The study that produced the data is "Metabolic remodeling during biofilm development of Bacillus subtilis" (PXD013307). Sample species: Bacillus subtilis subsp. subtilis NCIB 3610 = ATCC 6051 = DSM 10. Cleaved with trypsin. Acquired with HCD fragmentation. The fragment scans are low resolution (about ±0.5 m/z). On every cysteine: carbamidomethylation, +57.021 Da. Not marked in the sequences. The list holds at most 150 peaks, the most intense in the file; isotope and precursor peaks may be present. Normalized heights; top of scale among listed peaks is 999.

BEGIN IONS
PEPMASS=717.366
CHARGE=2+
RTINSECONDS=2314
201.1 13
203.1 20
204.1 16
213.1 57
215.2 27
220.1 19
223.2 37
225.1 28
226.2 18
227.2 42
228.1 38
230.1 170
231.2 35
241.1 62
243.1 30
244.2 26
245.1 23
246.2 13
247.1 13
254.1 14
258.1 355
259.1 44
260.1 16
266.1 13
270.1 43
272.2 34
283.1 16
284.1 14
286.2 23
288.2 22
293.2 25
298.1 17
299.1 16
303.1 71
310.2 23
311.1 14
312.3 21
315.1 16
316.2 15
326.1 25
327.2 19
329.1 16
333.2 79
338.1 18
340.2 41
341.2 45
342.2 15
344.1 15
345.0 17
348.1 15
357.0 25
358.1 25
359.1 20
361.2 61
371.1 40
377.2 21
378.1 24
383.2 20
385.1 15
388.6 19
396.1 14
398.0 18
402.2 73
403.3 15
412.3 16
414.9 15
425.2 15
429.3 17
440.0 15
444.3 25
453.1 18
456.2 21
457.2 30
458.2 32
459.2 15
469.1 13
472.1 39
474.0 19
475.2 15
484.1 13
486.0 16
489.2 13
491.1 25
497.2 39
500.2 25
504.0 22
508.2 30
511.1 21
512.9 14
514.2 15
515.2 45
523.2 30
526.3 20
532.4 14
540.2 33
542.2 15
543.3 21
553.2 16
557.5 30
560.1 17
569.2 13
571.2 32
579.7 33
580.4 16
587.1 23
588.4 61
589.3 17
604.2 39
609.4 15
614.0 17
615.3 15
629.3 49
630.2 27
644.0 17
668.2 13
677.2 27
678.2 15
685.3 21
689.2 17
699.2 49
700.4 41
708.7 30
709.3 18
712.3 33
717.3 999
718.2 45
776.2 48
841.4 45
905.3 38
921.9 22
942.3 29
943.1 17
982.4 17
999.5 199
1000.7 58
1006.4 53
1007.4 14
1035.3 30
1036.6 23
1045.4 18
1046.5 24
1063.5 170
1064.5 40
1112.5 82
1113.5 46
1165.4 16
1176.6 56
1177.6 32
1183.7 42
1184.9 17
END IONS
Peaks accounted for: 303.1: y2 | 402.2: y3 | 515.2: y4 | 629.3: y5 | 776.2: y6 | 905.3: y7 | 1006.4: y8 | 1063.5: y9 | 1176.6: y10 | 258.1: b2 | 371.1: b3 | 385.1: y3-NH3 | 497.2: y4-H2O | 230.1: a2 | 403.3: y3 M+1 | 630.2: y5 M+1 | 1007.4: y8 M+1 | 1064.5: y9 M+1 | 1177.6: y10 M+1
Interpretation: WAIGTEM(+15.99)NLVQR
Posterior probability: 99%
Modified residues: oxidation on M7
Formula: C62H100N18O19S
Theoretical neutral mass: 1432.7133 Da
Bond coverage: 9 of 11
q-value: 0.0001
Precursor neutral mass: 1432.717 Da
Order not shown by the fragments: W1-A2, Q11-R12